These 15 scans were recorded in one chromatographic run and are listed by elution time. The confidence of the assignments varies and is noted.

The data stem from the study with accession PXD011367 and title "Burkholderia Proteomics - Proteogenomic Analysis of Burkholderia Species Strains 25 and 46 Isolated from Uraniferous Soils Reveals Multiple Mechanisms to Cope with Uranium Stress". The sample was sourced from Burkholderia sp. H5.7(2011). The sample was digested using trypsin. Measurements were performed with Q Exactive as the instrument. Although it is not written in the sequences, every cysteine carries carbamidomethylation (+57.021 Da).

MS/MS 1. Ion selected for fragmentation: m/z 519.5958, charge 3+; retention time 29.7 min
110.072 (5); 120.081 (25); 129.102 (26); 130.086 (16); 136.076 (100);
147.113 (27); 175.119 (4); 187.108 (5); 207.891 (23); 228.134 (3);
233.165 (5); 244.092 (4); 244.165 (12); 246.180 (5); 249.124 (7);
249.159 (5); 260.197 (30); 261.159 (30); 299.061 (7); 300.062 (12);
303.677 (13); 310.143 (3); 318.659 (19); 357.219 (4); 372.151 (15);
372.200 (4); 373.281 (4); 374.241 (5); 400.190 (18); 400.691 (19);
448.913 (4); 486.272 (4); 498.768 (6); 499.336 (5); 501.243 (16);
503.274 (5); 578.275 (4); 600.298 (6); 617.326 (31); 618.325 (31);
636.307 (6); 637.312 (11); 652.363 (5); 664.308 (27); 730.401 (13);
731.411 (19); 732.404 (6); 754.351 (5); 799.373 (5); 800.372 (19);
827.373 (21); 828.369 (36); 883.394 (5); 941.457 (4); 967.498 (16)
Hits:
* SQREYYLNEQVK (99%)
Neutral mass: 1555.766 Da
Ion assignments:
  129.102 y1-H2O
  130.086 y1-NH3
  136.076 Y immonium
  147.113 y1
  246.180 y2
  357.219 y3-NH3
  372.151 int. NEQ
  372.200 b3
  374.241 y3
  501.243 b4
  503.274 y4
  600.298 y5-NH3
  617.326 y5
  636.307 a5
  664.308 b5
  730.401 y6
  799.373 a6
  827.373 b6

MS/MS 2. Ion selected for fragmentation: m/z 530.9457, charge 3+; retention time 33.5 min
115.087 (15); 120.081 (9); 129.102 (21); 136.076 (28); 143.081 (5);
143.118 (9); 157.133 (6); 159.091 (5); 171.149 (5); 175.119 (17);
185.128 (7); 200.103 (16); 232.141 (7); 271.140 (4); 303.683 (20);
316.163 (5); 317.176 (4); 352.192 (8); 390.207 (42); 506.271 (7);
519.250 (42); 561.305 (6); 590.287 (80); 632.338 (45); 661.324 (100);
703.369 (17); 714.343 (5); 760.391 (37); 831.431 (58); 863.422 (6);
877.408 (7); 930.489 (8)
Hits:
* KSTPFAAQVAAESAGR (99%)
Neutral mass: 1589.815 Da
Ion assignments:
  115.087 int. AA-CO
  120.081 F immonium
  143.081 int. AA
  175.119 y1
  200.103 int. AQ
  232.141 y2
  271.140 int. AAQ
  316.163 int. PFA
  317.176 b3
  352.192 b7 2+
  390.207 y4
  519.250 y5
  561.305 b5
  590.287 y6
  632.338 b6
  661.324 y7
  703.369 b7
  760.391 y8
  831.431 b8
  930.489 b9

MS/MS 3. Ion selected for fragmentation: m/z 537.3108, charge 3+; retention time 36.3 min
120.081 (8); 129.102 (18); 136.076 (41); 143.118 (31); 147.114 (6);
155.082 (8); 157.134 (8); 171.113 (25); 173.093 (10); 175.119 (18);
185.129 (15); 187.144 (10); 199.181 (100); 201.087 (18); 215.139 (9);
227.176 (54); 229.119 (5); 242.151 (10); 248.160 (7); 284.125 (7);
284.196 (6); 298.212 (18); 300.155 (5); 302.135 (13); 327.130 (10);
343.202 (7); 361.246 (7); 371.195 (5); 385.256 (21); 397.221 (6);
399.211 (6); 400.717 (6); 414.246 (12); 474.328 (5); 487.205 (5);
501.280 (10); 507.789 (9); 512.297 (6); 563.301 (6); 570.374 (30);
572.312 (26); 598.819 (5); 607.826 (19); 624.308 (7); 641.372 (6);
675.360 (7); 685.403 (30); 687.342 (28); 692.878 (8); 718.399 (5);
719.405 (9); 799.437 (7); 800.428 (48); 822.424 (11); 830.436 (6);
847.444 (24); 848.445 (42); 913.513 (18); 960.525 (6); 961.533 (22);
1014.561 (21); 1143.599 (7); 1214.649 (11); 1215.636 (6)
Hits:
* LLAVAETIDNGKPLR (80%)
* LLAVAETINDGKPLR (10%)
The order of two neighbouring residues is in doubt.
Neutral mass: 1608.911 Da
Ion assignments, assuming the first:
  175.119 y1
  199.181 a2
  227.176 b2
  242.151 int. AVA
  284.125 int. AET-H2O
  284.196 int. LAV
  298.212 b3
  300.155 int. VAE
  302.135 int. AET
  371.195 int. AVAE
  385.256 y3
  397.221 int. NGKP
  563.301 y10-NH3 2+
  570.374 y5
  598.819 y11-NH3 2+
  799.437 y7

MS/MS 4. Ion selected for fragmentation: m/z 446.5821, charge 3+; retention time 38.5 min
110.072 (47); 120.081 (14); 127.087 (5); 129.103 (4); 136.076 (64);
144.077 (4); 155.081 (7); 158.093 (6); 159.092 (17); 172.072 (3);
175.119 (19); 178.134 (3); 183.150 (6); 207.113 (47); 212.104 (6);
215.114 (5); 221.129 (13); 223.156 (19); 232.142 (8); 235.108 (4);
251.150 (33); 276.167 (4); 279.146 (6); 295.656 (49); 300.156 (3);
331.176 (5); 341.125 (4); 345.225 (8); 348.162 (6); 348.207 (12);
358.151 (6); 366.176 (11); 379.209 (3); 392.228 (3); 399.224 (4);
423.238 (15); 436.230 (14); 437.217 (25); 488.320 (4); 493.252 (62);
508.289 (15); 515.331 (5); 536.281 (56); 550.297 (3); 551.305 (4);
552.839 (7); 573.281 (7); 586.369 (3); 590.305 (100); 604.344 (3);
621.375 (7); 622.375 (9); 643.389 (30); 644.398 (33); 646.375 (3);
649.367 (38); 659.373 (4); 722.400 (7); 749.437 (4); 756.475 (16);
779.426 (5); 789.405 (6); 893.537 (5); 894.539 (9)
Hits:
* HLDAVLVPGGFGR (99%)
Neutral mass: 1336.724 Da
Ion assignments:
  110.072 H immonium
  120.081 F immonium
  127.087 int. PG-CO
  155.081 int. PG
  158.093 y1-NH3
  175.119 y1
  212.104 int. PGG
  215.114 y2-NH3
  223.156 a2
  232.142 y2
  251.150 b2
  295.656 y6 2+
  300.156 int. LDA
  366.176 b3
  379.209 y3
  399.224 int. LDAV
  436.230 y4
  437.217 b4
  493.252 y5
  508.289 a5
  536.281 b5
  573.281 y6-NH3
  590.305 y6
  621.375 a6
  649.367 b6

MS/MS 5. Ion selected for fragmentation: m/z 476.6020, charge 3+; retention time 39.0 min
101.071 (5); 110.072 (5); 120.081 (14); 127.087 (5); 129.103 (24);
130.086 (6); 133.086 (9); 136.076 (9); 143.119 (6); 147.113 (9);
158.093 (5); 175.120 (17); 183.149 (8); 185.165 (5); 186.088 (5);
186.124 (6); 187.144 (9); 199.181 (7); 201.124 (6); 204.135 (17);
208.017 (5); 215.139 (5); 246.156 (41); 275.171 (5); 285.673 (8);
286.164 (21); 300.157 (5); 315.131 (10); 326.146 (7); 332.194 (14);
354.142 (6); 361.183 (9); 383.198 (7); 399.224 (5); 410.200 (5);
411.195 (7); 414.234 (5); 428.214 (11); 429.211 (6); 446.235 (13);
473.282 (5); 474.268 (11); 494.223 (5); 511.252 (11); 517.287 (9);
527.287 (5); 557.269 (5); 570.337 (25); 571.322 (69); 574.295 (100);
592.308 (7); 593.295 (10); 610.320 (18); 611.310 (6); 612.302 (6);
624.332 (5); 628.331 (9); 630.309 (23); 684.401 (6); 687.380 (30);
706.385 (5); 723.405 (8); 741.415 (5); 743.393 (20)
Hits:
* QGELVTLIGANGAGK (99%)
Neutral mass: 1426.784 Da
Ion assignments:
  101.071 a1
  129.103 y1-H2O
  130.086 y1-NH3
  147.113 y1
  158.093 a2
  186.088 b2
  186.124 y2-H2O
  204.135 y2
  275.171 y3
  300.157 int. GEL
  315.131 b3
  332.194 y4
  399.224 int. GELV
  410.200 b4-H2O
  428.214 b4
  429.211 y5-NH3
  446.235 y5
  527.287 b5
  557.269 y7-NH3
  574.295 y7
  610.320 b6-H2O
  611.310 b6-NH3
  628.331 b6
  687.380 y8
  723.405 b7-H2O
  741.415 b7

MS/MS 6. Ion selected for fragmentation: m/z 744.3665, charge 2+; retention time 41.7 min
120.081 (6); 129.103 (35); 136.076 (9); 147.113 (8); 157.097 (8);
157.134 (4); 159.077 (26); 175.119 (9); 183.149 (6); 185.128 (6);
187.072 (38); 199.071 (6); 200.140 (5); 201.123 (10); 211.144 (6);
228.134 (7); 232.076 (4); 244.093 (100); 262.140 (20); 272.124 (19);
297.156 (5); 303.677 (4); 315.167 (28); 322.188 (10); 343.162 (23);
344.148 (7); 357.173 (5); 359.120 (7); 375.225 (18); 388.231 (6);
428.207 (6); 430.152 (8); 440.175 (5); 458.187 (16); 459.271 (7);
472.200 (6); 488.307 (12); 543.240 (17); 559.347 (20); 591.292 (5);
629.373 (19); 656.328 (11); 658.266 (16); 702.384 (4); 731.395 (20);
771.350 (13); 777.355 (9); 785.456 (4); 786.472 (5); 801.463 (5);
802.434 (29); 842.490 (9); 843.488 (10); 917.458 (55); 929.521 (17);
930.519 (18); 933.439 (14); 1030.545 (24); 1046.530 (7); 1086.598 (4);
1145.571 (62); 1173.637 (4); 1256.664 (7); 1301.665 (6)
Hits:
* DAGVDIDAGDALIDK (99%)
Neutral mass: 1486.718 Da
Ion assignments:
  129.103 y1-H2O
  147.113 y1
  157.097 int. GV
  157.134 int. AL-CO
  159.077 a2
  185.128 int. AL
  187.072 b2
  228.134 int. AGV
  244.093 b3
  262.140 y2
  272.124 int. GVD
  315.167 a4
  343.162 b4
  344.148 int. DID
  359.120 int. DAGD
  375.225 y3
  440.175 b5-H2O
  458.187 b5
  488.307 y4
  559.347 y5
  731.395 y7
  802.434 y8
  917.458 y9
  1030.545 y10
  1145.571 y11
  1301.665 y13

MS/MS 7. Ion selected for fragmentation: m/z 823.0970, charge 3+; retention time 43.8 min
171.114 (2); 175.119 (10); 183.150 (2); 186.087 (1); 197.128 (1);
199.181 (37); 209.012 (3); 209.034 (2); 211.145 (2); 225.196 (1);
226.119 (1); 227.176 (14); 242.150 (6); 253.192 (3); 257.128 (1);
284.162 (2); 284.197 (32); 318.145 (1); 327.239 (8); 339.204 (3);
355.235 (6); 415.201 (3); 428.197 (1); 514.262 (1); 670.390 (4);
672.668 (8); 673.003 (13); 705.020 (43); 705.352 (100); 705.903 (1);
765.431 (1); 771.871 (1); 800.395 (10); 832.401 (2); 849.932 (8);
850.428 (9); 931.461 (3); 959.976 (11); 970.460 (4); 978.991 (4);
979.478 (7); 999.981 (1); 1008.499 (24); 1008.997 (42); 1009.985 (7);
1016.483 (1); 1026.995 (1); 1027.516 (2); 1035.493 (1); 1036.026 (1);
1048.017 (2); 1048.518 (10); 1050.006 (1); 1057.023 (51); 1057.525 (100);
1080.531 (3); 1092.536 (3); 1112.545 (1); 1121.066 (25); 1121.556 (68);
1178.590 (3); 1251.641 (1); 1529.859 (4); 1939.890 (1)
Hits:
* LIGAPPGYVGYEEGGYLTEAVRR (90%)
Neutral mass: 2466.269 Da
Ion assignments:
  175.119 y1
  199.181 a2
  226.119 int. GAP
  227.176 b2
  242.150 int. IGA
  284.197 b3
  318.145 int. PGY
  327.239 a4
  339.204 int. IGAP
  355.235 b4
  415.201 int. PPGY
  800.395 y14 2+
  849.932 y15 2+
  850.428 y15 2+ M+1
  931.461 y16 2+
  959.976 y17 2+
  999.981 y18-NH3 2+
  1008.499 y18 2+
  1008.997 y18 2+ M+1
  1048.017 y19-H2O 2+
  1048.518 y19-NH3 2+
  1057.023 y19 2+
  1057.525 y19 2+ M+1
  1092.536 y20 2+
  1112.545 y21-NH3 2+

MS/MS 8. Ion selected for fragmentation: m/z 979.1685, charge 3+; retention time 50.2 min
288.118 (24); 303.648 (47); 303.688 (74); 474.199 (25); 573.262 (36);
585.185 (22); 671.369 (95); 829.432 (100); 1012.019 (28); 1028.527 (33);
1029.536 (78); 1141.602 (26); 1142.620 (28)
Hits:
* TADWVIDLGPEGGAGGGQIIAQGTPEQVAK (60%)
Neutral mass: 2934.484 Da
Ion assignments:
  288.118 b3
  474.199 b4
  573.262 b5
  671.369 y6
  829.432 y8
  1028.527 y10
  1141.602 y11

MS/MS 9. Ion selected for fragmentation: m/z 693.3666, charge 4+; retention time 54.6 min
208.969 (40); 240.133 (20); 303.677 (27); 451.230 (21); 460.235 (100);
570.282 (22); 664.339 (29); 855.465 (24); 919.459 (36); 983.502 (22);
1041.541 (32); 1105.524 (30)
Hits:
* GSLVNVGEAVGVIAAQSIGEPGTQLTM(ox)R (60%)
Neutral mass: 2769.437 Da
Ion assignments:
  240.133 b3-H2O
  451.230 y8-H2O 2+
  460.235 y8 2+
  664.339 y5
  855.465 y8-CH4SO
  919.459 y8
  983.502 b11
  1105.524 y10

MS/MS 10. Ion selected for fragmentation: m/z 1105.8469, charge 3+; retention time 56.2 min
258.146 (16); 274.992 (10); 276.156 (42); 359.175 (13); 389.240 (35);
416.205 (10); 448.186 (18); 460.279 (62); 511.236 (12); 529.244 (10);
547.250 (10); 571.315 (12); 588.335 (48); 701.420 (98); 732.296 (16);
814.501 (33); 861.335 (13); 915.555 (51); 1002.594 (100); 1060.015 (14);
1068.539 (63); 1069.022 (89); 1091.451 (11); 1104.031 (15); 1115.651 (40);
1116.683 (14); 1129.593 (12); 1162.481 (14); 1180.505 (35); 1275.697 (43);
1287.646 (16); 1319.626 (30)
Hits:
* GMSTAVGDEGGFAPNFGSNDECLSTILQAIEK (90%)
Neutral mass: 3314.519 Da
Ion assignments:
  258.146 y2-H2O
  276.156 y2
  389.240 y3
  448.186 b5
  460.279 y4
  529.244 b6-H2O
  547.250 b6
  571.315 y5-NH3
  588.335 y5
  701.420 y6
  814.501 y7
  915.555 y8
  1002.594 y9
  1060.015 y19-NH3 2+
  1091.451 b12-H2O
  1104.031 y20 2+
  1115.651 y10
  1162.481 b13-H2O
  1180.505 b13
  1275.697 y11

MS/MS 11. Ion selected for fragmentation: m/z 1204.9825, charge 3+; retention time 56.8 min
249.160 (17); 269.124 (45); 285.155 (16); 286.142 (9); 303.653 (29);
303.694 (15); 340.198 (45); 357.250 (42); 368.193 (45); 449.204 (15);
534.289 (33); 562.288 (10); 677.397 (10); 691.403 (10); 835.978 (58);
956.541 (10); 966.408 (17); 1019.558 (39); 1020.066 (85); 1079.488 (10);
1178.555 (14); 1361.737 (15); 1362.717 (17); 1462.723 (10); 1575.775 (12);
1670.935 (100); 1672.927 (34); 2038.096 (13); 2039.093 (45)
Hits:
* YLDGISDSDIVGLNIPNGVPLVYELDENLKPIK (45%)
* YLDGISDSDIVGLNIPNGVPLVYELDENLKPLK (45%)
I/L variants: identical fragment masses.
Neutral mass: 3611.926 Da
Ion assignments, assuming the first:
  249.160 a2
  269.124 int. PNG
  285.155 int. GLN
  286.142 int. LDG
  357.250 y3
  368.193 int. PNGV
  449.204 b4
  534.289 a5
  562.288 b5
  835.978 y14 2+
  956.541 y8
  966.408 b9
  1019.558 y18 2+
  1020.066 y18 2+ M+1
  1079.488 b10
  1178.555 b11
  1361.737 y11
  1462.723 b14
  1575.775 b15
  1670.935 y14
  2038.096 y18

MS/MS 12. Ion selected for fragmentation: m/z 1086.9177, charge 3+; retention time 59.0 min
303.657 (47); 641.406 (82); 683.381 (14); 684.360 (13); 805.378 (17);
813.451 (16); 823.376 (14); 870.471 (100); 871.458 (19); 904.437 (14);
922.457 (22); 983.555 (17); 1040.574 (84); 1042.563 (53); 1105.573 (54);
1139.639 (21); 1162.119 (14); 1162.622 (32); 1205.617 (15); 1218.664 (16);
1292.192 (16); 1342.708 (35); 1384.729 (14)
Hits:
* SGTLTYEAVAQLTALGLGQSSAVGIGGDPINGLK (90%)
Neutral mass: 3257.731 Da
Ion assignments:
  641.406 y6
  684.360 y15-NH3 2+
  805.378 b8-H2O
  813.451 y8
  823.376 b8
  870.471 y9
  904.437 b9-H2O
  922.457 b9
  983.555 y10
  1040.574 y11
  1139.639 y12
  1218.664 y26 2+
  1384.729 y15

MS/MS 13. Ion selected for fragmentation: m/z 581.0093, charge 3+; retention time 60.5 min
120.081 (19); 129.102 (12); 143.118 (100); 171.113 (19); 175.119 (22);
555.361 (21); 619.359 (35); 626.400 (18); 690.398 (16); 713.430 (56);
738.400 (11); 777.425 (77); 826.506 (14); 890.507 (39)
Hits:
* GIANPLATILSAAM(ox)LLR (90%)
Neutral mass: 1740.006 Da
Ion assignments:
  143.118 a2
  171.113 b2
  175.119 y1
  555.361 y5-CH4SO
  619.359 y5
  626.400 y6-CH4SO
  690.398 y6
  713.430 y7-CH4SO
  777.425 y7
  890.507 y8

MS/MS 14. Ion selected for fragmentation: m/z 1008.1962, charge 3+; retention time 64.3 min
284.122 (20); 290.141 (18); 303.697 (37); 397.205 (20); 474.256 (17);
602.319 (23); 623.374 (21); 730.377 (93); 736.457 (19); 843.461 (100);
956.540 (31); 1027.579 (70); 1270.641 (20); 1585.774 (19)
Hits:
* DAPILLLDEALSSVDAENEALIQQALDR (90%)
Neutral mass: 3021.567 Da
Ion assignments:
  284.122 b3
  290.141 y2
  397.205 b4
  474.256 y4
  602.319 y5
  623.374 b6
  730.377 y6
  736.457 b7
  843.461 y7
  956.540 y8
  1027.579 y9
  1585.774 y14

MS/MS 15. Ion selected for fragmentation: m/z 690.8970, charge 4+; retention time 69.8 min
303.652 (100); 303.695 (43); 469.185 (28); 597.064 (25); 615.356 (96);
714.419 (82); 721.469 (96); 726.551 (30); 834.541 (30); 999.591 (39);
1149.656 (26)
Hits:
* AGRPLLIIAEDIEGEALATLVVNNIR (60%)
Neutral mass: 2759.559 Da
Ion assignments:
  615.356 y5
  714.419 y6
  721.469 b7
  999.591 y9
  1149.656 b11